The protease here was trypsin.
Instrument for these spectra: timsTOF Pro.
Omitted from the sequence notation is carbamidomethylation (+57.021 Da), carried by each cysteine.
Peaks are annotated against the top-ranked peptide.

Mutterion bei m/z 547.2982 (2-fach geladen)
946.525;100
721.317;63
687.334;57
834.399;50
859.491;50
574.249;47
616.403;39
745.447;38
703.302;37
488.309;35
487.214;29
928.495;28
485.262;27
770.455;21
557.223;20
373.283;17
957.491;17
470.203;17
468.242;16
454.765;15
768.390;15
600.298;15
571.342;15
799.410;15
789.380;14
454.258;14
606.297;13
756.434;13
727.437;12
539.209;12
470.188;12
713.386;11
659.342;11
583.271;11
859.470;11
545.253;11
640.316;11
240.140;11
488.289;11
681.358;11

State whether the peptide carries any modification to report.
No, none to report.

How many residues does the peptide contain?
Residue count: 9.

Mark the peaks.
373.283 [y3], 487.214 [internal NEKD], 488.309 [y4], 606.297 [b5], 616.403 [y5], 703.302 [b6-18], 721.317 [b6], 727.437 [y6-18], 745.447 [y6], 834.399 [b7], 859.491 [y7], 946.525 [y8]

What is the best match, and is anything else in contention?
FSNEKDLLK
Match probability: 99%

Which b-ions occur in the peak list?
b5, b6 and b7.

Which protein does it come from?
Elongation factor 1-gamma, putative (PBANKA_1352000, A0A509AY13), residues 264 to 272.

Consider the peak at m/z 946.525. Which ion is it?
m/z 946.525 is assigned as y8, that is, the last 8 residues (SNEKDLLK), charge 1+.

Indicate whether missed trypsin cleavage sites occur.
Cleavage did not occur after K5; the total is 1.